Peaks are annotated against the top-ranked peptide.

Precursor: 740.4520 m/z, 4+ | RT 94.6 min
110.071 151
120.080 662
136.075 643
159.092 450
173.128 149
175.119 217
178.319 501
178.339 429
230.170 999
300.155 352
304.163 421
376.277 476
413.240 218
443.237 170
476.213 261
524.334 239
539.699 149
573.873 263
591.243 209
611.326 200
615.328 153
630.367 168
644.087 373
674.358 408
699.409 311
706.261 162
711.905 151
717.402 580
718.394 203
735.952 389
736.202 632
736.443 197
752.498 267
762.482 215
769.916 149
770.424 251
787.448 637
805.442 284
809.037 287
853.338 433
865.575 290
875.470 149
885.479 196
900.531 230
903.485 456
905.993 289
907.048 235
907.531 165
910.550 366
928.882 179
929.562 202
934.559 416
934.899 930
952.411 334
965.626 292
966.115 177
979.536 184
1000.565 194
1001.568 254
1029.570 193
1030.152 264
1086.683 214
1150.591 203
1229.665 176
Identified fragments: 230.170 = tag ion | 376.277 = y1 | 524.334 = y5²⁺ | 539.699 = y8³⁺ | 573.873 = y6²⁺ | 644.087 = y11³⁺ | 674.358 = b4 | 735.952 = precursor-H2O⁴⁺ | 736.202 = precursor-NH3⁴⁺ | 752.498 = y7²⁺ | 762.482 = y14³⁺ | 787.448 = b5 | 809.037 = y8²⁺ | 865.575 = y9²⁺ | 900.531 = b6 | 907.048 = b12²⁺ | 965.626 = y11²⁺ | 1029.570 = b7 | 1030.152 = y12²⁺ | 1086.683 = y13²⁺ | 1229.665 = b9
Interpretation: [TMT6plex]-SVEELLEAELLK[TMT6plex]VANK[TMT6plex]EK[TMT6plex], probability 99%
Modified residues: a TMT 6/10/11-plex tag on the N-terminus, a TMT 6/10/11-plex tag on K12, a TMT 6/10/11-plex tag on K16 and a TMT 6/10/11-plex tag on K18 | Elemental formula: C122[13C]16H236N26[15N]4O39 | Monoisotopic mass: 2957.7824 Da | Mass error: -1.2 ppm | Matched intensity: 36% | Bond coverage: 10 of 17 | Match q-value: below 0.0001 | Precursor neutral mass: 2957.779 Da

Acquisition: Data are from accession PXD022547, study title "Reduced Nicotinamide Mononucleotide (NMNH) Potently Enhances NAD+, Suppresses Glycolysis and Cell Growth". Sample: Homo sapiens. Conditions of this sample: material: cultured cells. Peptides were produced with trypsin as the protease. Instrument: Orbitrap Fusion Lumos (fragmentation by HCD).